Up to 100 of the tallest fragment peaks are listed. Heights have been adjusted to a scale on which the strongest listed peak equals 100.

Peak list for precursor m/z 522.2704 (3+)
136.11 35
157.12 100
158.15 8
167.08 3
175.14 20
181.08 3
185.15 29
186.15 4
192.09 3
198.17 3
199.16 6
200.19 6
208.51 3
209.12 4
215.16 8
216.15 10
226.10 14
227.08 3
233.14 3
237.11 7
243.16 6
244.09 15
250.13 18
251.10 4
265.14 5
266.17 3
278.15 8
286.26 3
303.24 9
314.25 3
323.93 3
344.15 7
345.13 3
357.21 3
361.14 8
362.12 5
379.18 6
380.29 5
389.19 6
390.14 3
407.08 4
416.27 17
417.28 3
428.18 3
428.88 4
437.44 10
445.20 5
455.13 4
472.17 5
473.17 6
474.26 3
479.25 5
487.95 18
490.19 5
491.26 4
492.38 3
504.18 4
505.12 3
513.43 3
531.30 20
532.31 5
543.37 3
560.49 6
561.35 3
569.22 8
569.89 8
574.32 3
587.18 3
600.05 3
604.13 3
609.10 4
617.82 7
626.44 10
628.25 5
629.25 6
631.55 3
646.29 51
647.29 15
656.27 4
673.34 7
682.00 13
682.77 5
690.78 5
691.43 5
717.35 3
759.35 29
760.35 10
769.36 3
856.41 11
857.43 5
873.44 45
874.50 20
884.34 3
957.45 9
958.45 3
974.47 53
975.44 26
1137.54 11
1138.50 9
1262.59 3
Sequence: ALENYTNIN(+0.98)DIKR - 99%
PTMs: deamidation on N9
Chemical formula: C67H109N19O24
Monoisotopic mass: 1563.7893 Da
Error: +0.1 ppm
Share of listed intensity explained: 65%
Bonds covered: 11 of 12
Measured neutral mass: 1563.789 Da
Order not shown by the fragments: A1-L2
Interpreted peaks: imm Y at 136.11; a2+ or y1-H2O+ at 157.12; b2-H2O+ at 167.08; y1+ at 175.14; b2+ at 185.15; y2+ at 303.24; b3+ at 314.25; y3+ at 416.27; y3+ iso1 at 417.28; b4+ at 428.18; y7++ at 437.44; y8++ at 487.95; y4+ at 531.30; y4+ iso1 at 532.31; y9++ at 569.22; y10++ at 626.44; y5-NH3+ at 629.25; y5+ at 646.29; y5+ iso1 at 647.29; y11-H2O++ at 682.00; y11++ at 690.78; y6+ at 759.35; y6+ iso1 at 760.35; y7-NH3+ at 856.41; y7-NH3+ iso1 at 857.43; y7+ at 873.44; y7+ iso1 at 874.50; y8-NH3+ at 957.45; y8-NH3+ iso1 at 958.45; y8+ at 974.47; y8+ iso1 at 975.44; y9+ at 1137.54; y9+ iso1 at 1138.50; b11+ at 1262.59

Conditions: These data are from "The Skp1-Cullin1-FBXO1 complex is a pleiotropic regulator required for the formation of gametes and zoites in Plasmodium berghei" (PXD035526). Sample organism: Plasmodium berghei anka. Recorded for this sample: strain: ANKA; extract: anti-HA co-immunoprecipitation. Low-resolution MS/MS; allow 0.5 m/z on fragment masses.